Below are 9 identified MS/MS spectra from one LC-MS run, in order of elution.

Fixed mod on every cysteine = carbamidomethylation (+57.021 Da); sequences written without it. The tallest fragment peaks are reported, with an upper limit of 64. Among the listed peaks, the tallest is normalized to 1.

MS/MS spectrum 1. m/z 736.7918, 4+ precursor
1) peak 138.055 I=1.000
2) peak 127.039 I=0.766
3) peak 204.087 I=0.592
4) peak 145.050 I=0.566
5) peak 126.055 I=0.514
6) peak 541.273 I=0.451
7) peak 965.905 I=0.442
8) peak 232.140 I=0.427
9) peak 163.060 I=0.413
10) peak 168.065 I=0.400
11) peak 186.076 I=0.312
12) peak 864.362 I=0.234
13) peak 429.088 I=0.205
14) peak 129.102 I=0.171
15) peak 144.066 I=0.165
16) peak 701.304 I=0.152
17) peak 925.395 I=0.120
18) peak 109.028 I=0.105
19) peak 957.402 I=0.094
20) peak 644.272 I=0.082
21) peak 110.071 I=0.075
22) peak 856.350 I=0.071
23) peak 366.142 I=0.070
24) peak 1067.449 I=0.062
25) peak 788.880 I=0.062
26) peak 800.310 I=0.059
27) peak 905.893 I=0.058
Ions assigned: 138.055 (ox HexNAc fragment), 204.087 (ox HexNAc), 541.273 (y(5)), 965.905 (Y1^2), 232.140 (y(2)), 168.065 (ox HexNAc-2H2O), 186.076 (ox HexNAc-H2O), 864.362 (Y0^2), 144.066 (ox HexNAc fragment), 701.304 (y(6)), 925.395 (y(8)), 644.272 (Y1^3), 110.071 (imm. H), 366.142 (ox HexHexNAc), 1067.449 (Y2^2), 800.310 (y(14)^2)
Best hit: KPCN(HexNAc2Hex5)TSDSHCPPDGR
P(correct): 90%
Lower-ranked matches: nothing close
Molecular formula: C113H182N26O61S2
Precursor error: +0.0 ppm

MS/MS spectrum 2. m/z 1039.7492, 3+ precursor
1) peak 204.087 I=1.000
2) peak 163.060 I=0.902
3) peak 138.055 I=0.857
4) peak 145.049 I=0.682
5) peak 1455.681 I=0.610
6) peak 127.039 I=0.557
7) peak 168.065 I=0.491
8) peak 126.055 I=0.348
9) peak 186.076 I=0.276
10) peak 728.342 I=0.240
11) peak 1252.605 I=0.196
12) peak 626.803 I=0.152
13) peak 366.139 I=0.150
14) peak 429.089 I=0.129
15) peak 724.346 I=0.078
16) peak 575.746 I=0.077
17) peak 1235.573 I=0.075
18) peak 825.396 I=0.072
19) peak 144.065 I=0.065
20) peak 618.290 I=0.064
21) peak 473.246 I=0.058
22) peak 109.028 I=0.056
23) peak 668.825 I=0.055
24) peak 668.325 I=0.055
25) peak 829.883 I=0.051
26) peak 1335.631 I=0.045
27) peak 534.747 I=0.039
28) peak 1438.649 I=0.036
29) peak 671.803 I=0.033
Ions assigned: 204.087 (ox HexNAc), 138.055 (ox HexNAc fragment), 1455.681 (Y1), 168.065 (ox HexNAc-2H2O), 186.076 (ox HexNAc-H2O), 728.342 (Y1^2), 1252.605 (Y0), 626.803 (Y0^2), 366.139 (ox HexHexNAc), 724.346 (y(8)), 825.396 (y(9)), 144.065 (ox HexNAc fragment), 473.246 (y(5)), 829.883 (Y2^2), 534.747 (y(11)^2)
Best hit: IAN(HexNAc2Hex9)ETGGHGSGPR
P(correct): 90%
Lower-ranked matches: nothing close
Molecular formula: C120H197N21O74
Precursor error: -1.3 ppm

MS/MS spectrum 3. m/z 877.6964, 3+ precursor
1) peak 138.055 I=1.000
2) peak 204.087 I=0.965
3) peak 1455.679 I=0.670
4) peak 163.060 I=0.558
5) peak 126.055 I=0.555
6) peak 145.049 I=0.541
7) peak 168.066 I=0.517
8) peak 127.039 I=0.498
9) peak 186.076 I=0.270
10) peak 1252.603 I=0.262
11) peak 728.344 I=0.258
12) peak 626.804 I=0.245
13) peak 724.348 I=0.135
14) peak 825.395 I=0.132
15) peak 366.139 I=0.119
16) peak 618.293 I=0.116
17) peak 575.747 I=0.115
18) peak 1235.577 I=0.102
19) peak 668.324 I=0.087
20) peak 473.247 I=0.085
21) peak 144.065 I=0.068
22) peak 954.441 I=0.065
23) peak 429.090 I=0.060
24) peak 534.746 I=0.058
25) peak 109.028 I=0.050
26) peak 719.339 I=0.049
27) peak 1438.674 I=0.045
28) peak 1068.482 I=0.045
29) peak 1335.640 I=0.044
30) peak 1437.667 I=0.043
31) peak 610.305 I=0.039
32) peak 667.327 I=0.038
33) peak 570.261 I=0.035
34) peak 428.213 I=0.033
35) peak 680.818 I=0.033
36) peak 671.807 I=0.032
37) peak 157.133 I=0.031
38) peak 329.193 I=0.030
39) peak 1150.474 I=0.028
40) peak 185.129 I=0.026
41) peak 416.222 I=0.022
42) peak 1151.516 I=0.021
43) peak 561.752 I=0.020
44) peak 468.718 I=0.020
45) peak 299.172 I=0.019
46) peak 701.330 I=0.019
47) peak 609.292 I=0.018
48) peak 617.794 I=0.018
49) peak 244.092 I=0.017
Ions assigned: 138.055 (ox HexNAc fragment), 204.087 (ox HexNAc), 1455.679 (Y1), 168.066 (ox HexNAc-2H2O), 186.076 (ox HexNAc-H2O), 1252.603 (Y0), 728.344 (Y1^2), 626.804 (Y0^2), 724.348 (y(8)), 825.395 (y(9)), 366.139 (ox HexHexNAc), 473.247 (y(5)), 144.065 (ox HexNAc fragment), 954.441 (y(10)), 534.746 (y(11)^2), 1068.482 (y(11)), 610.305 (y(6)), 667.327 (y(7)), 570.261 (y(12)^2), 428.213 (b(4)), 157.133 (a(2)), 329.193 (y(3)), 185.129 (b(2)), 416.222 (y(4)), 561.752 (y(12)-17^2), 468.718 (y(10)-18^2), 299.172 (b(3)), 244.092 (internal NE)
Best hit: IAN(HexNAc2Hex6)ETGGHGSGPR
P(correct): 90%
Lower-ranked matches: nothing close
Molecular formula: C102H167N21O59
Precursor error: -1.5 ppm

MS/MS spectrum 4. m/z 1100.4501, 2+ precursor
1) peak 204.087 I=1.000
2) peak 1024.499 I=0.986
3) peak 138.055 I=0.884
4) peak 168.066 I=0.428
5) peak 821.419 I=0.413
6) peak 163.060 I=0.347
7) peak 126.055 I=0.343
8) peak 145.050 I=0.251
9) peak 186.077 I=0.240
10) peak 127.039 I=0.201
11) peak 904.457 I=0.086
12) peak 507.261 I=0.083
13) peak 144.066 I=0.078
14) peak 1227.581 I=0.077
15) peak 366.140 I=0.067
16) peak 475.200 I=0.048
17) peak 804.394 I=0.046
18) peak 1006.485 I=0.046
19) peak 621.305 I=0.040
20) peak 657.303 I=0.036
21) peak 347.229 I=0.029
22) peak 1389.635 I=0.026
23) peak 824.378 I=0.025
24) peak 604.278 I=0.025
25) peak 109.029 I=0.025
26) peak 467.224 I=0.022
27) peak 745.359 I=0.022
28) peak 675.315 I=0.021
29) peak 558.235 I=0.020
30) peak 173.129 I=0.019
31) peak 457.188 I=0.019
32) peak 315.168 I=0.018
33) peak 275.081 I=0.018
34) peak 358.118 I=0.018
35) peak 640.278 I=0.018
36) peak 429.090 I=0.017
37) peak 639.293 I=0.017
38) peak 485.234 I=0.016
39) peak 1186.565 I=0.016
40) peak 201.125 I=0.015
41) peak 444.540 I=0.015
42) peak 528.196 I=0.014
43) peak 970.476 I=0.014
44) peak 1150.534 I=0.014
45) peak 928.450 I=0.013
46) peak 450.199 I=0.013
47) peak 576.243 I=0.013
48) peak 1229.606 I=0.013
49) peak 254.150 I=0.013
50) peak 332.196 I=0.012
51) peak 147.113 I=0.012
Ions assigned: 204.087 (ox HexNAc), 1024.499 (Y1), 138.055 (ox HexNAc fragment), 168.066 (ox HexNAc-2H2O), 821.419 (Y0), 186.077 (ox HexNAc-H2O), 507.261 (y(4)), 144.066 (ox HexNAc fragment), 1227.581 (Y2), 366.140 (ox HexHexNAc), 475.200 (b(4)), 621.305 (y(5)), 657.303 (b(6)-18), 347.229 (y(3)), 1389.635 (Y3), 604.278 (y(5)-17), 675.315 (b(6)), 558.235 (b(5)-18), 173.129 (a(2)), 457.188 (b(4)-18), 315.168 (b(3)), 275.081 (internal NC), 201.125 (b(2)), 528.196 (ox Hex2HexNAc), 576.243 (b(5)), 147.113 (y(1))
Best hit: SLN(HexNAc2Hex6)CTVK
P(correct): 90%
Lower-ranked matches: nothing close
Molecular formula: C85H146N12O52S
Precursor error: -0.6 ppm

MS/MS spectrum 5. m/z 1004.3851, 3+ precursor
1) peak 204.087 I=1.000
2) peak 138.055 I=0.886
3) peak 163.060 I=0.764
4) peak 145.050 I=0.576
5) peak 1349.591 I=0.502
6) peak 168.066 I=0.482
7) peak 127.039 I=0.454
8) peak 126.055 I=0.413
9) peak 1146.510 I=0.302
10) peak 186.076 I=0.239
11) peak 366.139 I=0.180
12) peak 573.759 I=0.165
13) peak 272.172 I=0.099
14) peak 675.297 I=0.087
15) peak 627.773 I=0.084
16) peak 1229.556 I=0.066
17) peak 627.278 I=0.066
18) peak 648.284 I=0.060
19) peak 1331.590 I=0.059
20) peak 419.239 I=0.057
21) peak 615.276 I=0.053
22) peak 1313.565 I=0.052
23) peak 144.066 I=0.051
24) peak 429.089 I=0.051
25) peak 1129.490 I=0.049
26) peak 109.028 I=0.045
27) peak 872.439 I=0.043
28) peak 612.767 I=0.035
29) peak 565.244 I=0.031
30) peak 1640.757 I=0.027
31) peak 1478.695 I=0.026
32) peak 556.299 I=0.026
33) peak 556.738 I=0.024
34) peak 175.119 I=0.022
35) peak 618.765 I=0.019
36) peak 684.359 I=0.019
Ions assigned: 204.087 (ox HexNAc), 138.055 (ox HexNAc fragment), 1349.591 (Y1), 168.066 (ox HexNAc-2H2O), 1146.510 (Y0), 186.076 (ox HexNAc-H2O), 366.139 (ox HexHexNAc), 573.759 (Y0^2), 272.172 (y(2)), 675.297 (Y1^2), 419.239 (y(3)), 144.066 (ox HexNAc fragment), 872.439 (y(7)), 556.299 (y(4)), 175.119 (y(1)), 684.359 (y(5))
Best hit: N(HexNAc2Hex9)CSTQHFPR
P(correct): 90%
Lower-ranked matches: nothing close
Molecular formula: C117H187N19O70S
Precursor error: -1.4 ppm

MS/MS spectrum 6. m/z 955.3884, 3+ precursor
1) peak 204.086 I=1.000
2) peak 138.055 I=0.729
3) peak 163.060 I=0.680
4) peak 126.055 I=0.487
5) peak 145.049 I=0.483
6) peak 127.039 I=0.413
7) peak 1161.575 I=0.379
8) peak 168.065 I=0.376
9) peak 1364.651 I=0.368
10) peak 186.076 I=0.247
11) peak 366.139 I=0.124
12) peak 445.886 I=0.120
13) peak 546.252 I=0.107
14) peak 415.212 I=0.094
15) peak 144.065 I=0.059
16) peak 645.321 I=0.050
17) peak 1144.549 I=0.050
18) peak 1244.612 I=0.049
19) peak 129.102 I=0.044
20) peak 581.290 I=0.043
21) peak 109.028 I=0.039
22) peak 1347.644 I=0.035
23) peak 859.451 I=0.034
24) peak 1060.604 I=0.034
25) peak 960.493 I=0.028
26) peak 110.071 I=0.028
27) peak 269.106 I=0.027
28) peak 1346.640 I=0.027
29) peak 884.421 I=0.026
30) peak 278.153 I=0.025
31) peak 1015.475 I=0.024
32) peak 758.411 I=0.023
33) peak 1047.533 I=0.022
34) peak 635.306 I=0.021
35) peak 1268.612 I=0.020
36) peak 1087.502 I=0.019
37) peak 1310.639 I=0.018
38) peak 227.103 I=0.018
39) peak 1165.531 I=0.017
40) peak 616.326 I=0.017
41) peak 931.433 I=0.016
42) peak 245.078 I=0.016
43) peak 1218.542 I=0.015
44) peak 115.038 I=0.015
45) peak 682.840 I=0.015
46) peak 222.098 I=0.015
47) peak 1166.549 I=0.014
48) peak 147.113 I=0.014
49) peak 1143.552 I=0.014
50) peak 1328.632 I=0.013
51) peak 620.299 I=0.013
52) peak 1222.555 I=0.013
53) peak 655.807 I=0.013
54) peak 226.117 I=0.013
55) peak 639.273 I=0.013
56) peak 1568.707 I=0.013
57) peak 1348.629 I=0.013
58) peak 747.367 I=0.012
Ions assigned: 204.086 (ox HexNAc), 138.055 (ox HexNAc fragment), 1161.575 (Y0), 168.065 (ox HexNAc-2H2O), 1364.651 (Y1), 186.076 (ox HexNAc-H2O), 366.139 (ox HexHexNAc), 546.252 (y(4)), 415.212 (y(3)), 144.065 (ox HexNAc fragment), 645.321 (y(5)), 129.102 (y(1)-18), 581.290 (Y0^2), 859.451 (y(7)), 960.493 (y(8)), 110.071 (imm. H), 269.106 (internal MH), 884.421 (b(8)), 278.153 (y(2)), 1015.475 (b(9)), 758.411 (y(6)), 1047.533 (y(9)), 616.326 (b(6)), 147.113 (y(1)), 747.367 (b(7))
Best hit: N(HexNAc2Hex8)STTLVMHMK
P(correct): 90%
Lower-ranked matches: nothing close
Molecular formula: C112H190N16O65S2
Precursor error: -2.2 ppm

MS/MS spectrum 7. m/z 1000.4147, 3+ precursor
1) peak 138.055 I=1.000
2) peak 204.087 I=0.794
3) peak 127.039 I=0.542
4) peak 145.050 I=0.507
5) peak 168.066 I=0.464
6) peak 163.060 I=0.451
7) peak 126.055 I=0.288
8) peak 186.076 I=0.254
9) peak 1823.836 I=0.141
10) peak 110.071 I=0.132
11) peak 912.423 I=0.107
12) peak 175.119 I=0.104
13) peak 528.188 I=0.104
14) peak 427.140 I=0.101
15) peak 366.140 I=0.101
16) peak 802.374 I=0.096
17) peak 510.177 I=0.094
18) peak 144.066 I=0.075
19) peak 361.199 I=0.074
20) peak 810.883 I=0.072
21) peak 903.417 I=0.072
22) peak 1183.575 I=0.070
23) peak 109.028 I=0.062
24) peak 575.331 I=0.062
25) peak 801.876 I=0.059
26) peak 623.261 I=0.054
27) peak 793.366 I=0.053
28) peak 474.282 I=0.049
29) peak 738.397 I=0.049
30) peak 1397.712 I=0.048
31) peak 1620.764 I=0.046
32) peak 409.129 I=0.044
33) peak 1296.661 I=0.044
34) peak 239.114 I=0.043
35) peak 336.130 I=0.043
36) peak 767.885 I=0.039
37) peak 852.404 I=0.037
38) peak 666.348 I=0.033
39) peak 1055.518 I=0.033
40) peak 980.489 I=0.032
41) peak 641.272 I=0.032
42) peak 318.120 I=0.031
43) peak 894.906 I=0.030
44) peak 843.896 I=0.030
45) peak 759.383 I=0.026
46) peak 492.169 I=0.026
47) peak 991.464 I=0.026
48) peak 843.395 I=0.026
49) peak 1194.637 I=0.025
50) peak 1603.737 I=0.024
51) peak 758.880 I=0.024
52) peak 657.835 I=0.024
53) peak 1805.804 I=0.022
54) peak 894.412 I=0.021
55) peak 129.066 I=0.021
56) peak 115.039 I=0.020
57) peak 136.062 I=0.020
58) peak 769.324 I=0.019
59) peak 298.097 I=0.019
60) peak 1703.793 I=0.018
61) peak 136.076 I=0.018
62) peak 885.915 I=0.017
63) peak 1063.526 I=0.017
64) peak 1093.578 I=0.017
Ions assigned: 138.055 (ox HexNAc fragment), 204.087 (ox HexNAc), 168.066 (ox HexNAc-2H2O), 186.076 (ox HexNAc-H2O), 1823.836 (Y1), 110.071 (imm. H), 912.423 (Y1^2), 175.119 (y(1)), 528.188 (ox Hex2HexNAc), 427.140 (b(3)), 366.140 (ox HexHexNAc), 510.177 (b(4)-18), 144.066 (ox HexNAc fragment), 361.199 (y(2)), 810.883 (Y0^2), 575.331 (y(4)), 623.261 (b(5)-18), 474.282 (y(3)), 738.397 (y(5)), 1620.764 (Y0), 409.129 (b(3)-18), 239.114 (internal HT), 666.348 (y(10)^2), 980.489 (y(7)), 641.272 (b(5)), 1194.637 (y(9)), 657.835 (y(10)-17^2), 769.324 (b(6)), 298.097 (internal CH), 136.076 (imm. Y), 1093.578 (y(8))
Best hit: ECHTIQN(HexNAc2Hex6)YTLWR
P(correct): 90%
Lower-ranked matches: nothing close
Molecular formula: C123H191N23O61S
Precursor error: -1.6 ppm

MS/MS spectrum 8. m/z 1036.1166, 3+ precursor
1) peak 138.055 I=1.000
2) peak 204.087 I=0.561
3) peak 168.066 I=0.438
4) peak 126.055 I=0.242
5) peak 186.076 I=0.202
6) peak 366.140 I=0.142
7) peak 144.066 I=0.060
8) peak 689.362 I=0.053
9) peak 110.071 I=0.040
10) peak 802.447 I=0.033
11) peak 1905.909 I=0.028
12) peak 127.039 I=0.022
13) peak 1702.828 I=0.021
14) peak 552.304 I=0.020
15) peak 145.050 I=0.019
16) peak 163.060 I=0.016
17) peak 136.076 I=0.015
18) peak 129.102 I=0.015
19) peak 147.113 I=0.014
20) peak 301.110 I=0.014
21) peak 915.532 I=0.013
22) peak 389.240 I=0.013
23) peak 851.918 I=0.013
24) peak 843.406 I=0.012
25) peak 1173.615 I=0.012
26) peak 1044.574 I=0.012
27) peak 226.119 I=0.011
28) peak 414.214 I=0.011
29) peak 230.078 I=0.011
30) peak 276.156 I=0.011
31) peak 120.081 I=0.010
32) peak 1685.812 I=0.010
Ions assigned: 138.055 (ox HexNAc fragment), 204.087 (ox HexNAc), 168.066 (ox HexNAc-2H2O), 186.076 (ox HexNAc-H2O), 366.140 (ox HexHexNAc), 144.066 (ox HexNAc fragment), 689.362 (y(5)), 110.071 (imm. H), 802.447 (y(6)), 1905.909 (Y1), 1702.828 (Y0), 552.304 (y(4)), 136.076 (imm. Y), 129.102 (y(1)-18), 147.113 (y(1)), 915.532 (y(7)), 389.240 (y(3)), 851.918 (Y0^2), 1173.615 (y(9)), 1044.574 (y(8)), 414.214 (internal LHY), 230.078 (b(2)), 276.156 (y(2))
Best hit: DNATQEEILHYLEK with an N-glycan of about 1404 Da, composition not settled
P(correct): 90%
Lower-ranked matches: nothing close

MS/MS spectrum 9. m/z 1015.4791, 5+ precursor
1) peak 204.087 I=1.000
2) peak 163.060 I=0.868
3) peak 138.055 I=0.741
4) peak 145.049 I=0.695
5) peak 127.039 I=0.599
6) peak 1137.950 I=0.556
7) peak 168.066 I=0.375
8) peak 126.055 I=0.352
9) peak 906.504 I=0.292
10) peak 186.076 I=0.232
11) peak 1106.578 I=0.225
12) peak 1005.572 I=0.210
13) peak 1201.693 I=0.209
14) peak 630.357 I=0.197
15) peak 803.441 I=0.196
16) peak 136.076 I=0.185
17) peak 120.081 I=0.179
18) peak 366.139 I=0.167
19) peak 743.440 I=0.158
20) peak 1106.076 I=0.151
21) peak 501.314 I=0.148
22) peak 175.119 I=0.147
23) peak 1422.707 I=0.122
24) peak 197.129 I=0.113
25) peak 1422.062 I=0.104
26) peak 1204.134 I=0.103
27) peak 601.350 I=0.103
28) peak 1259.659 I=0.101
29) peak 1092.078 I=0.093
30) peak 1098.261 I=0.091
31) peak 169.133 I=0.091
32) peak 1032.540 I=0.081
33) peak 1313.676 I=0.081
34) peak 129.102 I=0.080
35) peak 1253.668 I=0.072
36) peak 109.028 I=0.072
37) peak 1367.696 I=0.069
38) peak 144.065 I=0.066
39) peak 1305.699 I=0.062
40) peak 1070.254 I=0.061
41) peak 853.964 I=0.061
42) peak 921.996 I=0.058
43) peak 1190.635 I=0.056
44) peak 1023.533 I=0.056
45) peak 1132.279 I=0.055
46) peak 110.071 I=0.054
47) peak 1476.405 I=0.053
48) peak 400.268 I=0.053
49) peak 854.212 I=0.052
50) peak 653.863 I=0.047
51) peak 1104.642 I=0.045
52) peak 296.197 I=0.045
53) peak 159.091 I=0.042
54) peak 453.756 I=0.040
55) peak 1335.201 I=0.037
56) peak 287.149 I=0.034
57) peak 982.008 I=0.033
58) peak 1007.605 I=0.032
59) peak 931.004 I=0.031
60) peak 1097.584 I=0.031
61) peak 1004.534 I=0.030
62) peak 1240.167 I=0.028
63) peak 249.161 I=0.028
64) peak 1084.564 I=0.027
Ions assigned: 204.087 (ox HexNAc), 138.055 (ox HexNAc fragment), 1137.950 (Y1^3), 168.066 (ox HexNAc-2H2O), 906.504 (y(7)), 186.076 (ox HexNAc-H2O), 1005.572 (y(8)), 1201.693 (y(10)), 630.357 (y(5)), 803.441 (b(7)), 136.076 (imm. Y), 120.081 (imm. F), 366.139 (ox HexHexNAc), 743.440 (y(6)), 501.314 (y(4)), 175.119 (y(1)), 197.129 (internal PV), 601.350 (y(10)^2), 1259.659 (Y3^3), 169.133 (internal PV-28), 1313.676 (Y4^3), 1367.696 (Y5^3), 144.065 (ox HexNAc fragment), 1070.254 (Y0^3), 921.996 (b(16)-18^2), 400.268 (y(3)), 653.863 (b(11)^2), 1104.642 (y(9)), 296.197 (internal PVV), 453.756 (y(7)^2), 287.149 (b(2)-17), 931.004 (b(16)^2), 1004.534 (b(17)^2)
Best hit: FRVVSVDISFRPLN(HexNAc2Hex9)ETFPVVYIETPKR
P(correct): 90%
Lower-ranked matches: nothing close
Molecular formula: C220H350N40O95
Precursor error: -3.8 ppm

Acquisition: Sample organism: Mus musculus. Experimental condition: material: liver. Protease used: trypsin. The measurements were made on LTQ Orbitrap Velos.